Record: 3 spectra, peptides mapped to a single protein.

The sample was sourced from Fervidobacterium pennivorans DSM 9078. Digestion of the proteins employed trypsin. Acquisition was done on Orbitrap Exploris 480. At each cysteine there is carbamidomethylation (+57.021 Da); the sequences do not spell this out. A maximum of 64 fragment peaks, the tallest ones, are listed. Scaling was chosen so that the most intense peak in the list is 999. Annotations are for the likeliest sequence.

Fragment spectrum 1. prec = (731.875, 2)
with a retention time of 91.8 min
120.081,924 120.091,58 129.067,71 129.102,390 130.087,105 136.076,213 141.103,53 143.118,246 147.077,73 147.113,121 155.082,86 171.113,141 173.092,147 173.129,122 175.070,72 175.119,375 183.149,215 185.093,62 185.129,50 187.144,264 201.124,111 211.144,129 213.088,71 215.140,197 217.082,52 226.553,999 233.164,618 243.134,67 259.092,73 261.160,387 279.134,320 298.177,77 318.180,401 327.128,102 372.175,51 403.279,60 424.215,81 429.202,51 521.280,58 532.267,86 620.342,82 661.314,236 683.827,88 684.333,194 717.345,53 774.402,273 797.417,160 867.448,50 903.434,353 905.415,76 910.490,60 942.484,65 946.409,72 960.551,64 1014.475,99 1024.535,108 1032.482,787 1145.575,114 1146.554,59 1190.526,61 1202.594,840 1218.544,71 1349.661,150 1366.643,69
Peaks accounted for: 175.119 = y1 +R | 532.267 = y4 +EID | 661.314 = y5 +E | 774.402 = y6 +I | 903.434 = y7 +E | 1032.482 = y8 +E | 1145.575 = y9 +I | 1202.594 = y10 +G | 1349.661 = y11 +F | 261.160 = b2 +IF | 318.180 = b3 +G | 1014.475 = y8-H2O | 233.164 = a2 | 143.118 = internal GI-CO | 171.113 = internal GI | 215.140 = internal IE-CO | 243.134 = internal IE | 259.092 = internal EE | 372.175 = internal IEE | 120.081 = immonium F
Top candidate: IFGIEEIEEIDR - confident, 99%

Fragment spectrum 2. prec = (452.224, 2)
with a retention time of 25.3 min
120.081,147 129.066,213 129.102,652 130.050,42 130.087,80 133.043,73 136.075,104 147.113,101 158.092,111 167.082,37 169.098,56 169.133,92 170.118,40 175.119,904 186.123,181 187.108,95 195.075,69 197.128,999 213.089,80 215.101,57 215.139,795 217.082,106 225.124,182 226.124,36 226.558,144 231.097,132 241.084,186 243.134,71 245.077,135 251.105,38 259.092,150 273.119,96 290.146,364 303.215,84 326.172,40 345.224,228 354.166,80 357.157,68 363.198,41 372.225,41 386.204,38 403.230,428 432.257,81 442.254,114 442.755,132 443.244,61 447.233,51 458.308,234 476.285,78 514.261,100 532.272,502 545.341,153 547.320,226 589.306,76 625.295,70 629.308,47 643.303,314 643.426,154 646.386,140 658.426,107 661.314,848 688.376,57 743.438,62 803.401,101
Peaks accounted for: 175.119 = y1 +R | 290.146 = y2 +D | 403.230 = y3 +I | 532.272 = y4 +E | 661.314 = y5 +E | 243.134 = b2 +EI | 158.092 = y1-NH3 | 273.119 = y2-NH3 | 386.204 = y3-NH3 | 514.261 = y4-H2O | 643.303 = y5-H2O | 225.124 = b2-H2O | 354.166 = b3-H2O | 215.139 = a2 | 231.097 = internal EE-CO | 241.084 = internal EE-H2O | 259.092 = internal EE
Top candidate: EIEEIDR - confident, 99%

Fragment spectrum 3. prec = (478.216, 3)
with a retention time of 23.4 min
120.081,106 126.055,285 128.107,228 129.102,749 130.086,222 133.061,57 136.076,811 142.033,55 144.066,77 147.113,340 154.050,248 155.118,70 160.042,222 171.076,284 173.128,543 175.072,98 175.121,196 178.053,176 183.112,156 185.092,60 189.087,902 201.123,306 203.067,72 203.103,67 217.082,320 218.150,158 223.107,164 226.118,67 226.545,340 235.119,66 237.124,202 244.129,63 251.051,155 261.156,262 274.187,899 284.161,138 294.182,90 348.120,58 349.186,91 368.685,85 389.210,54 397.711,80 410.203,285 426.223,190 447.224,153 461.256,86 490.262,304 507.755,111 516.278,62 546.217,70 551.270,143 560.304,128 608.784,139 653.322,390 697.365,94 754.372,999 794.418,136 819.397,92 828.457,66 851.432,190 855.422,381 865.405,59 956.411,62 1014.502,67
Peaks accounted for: 147.113 = y1 +K | 261.156 = y2 +N | 447.224 = y4 +GE | 560.304 = y5 +I | 697.365 = y6 +H | 349.186 = y6(2+) | 794.418 = y7 +P | 397.711 = y7(2+) | 851.432 = y8 +G | 426.223 = y8(2+) | 1014.502 = y9 +Y | 507.755 = y9(2+) | 551.270 = y10(2+) +S | 608.784 = y11(2+) +D | 217.082 = b2 +SE | 129.102 = y1-H2O | 130.086 = y1-NH3 | 244.129 = y2-NH3 | 189.087 = a2 | 136.076 = immonium Y
Top candidate: SEDSYGPHIGENK - confident, 99%

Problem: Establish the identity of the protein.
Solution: PAS domain S-box (Ferpe_1899, H9UEK5).

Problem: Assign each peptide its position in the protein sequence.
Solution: IFGIEEIEEIDR (53-64), EIEEIDR (58-64), SEDSYGPHIGENK (315-327).

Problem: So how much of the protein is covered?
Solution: The peptides cover 25 of the 408 residues, i.e. 6%.